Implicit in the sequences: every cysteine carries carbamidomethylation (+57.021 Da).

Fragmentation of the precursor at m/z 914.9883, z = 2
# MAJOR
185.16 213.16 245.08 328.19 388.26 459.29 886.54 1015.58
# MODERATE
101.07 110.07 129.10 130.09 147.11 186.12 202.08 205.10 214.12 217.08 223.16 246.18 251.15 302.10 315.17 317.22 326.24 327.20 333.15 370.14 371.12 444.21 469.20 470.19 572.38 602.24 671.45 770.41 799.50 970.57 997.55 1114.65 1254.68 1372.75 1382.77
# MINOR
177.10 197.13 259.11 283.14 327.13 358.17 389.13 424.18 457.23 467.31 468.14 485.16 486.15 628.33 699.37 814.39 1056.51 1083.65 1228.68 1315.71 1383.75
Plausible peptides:
1. LVDEGSNVESQVLAAAVK - 0.99
Calculated mass: 1827.9578 Da
Matched intensity: 70%
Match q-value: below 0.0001
Protein match: Formyltetrahydrofolate deformylase (NCU09911, Q7S145)
Location: 252-269
Taxon: Neurospora crassa
Observed mass: 1827.962 Da
Order not fixed by the main ion series: L1-V2, G5-S6
Ions assigned:
m/z 147.11: y1
m/z 246.18: y2
m/z 317.22: y3
m/z 388.26: y4
m/z 459.29: y5
m/z 572.38: y6
m/z 671.45: y7
m/z 799.50: y8
m/z 886.54: y9
m/z 1015.58: y10
m/z 1114.65: y11
m/z 1228.68: y12
m/z 1372.75: y14
m/z 213.16: b2
m/z 328.19: b3
m/z 457.23: b4
m/z 814.39: b8
m/z 129.10: y1-H2O
m/z 130.09: y1-NH3
m/z 185.16: a2
m/z 186.12: NV-CO internal
m/z 202.08: SN internal
m/z 214.12: NV internal
m/z 217.08: ES internal
m/z 245.08: DE internal
m/z 259.11: GSN internal
m/z 302.10: DEG internal
m/z 315.17: SQV internal
m/z 327.20: LAAA internal
m/z 389.13: DEGS internal
m/z 444.21: VESQ internal
m/z 101.07: immonium Q

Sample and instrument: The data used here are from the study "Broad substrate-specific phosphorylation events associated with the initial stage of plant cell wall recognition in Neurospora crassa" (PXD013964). The sample derives from Neurospora crassa. Sample details: strain: FGSC 2489; genotype: wild type; medium: Vogel's salts, pre-grown on 2% sucrose; treatment: D-xylose; dose: 2 mM; time: 2 minute. Cleaved with trypsin. Which instrument? Q Exactive.